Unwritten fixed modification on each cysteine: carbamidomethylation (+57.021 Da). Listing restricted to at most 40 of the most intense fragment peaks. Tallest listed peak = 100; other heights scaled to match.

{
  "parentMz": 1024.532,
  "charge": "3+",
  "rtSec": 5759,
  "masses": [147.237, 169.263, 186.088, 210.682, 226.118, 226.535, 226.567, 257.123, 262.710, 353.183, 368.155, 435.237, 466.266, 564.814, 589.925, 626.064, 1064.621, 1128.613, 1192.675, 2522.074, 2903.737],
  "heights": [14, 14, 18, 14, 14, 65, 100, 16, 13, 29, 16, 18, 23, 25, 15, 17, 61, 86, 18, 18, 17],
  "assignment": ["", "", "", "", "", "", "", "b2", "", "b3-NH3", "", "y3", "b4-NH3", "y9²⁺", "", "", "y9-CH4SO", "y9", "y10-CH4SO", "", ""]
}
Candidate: QQILLQSSMSMLAQANAQPQQVLQLM[Oxidation]R (60%); else none of these (40%)
Neutral mass: 3070.574 Da

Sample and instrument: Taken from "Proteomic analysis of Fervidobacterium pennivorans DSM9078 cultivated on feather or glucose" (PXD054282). Source organism: Fervidobacterium pennivorans DSM 9078. Experimental condition: strain: DSM 9078; genome: CP003260. The protease here was trypsin. Instrument of acquisition: Orbitrap Exploris 480.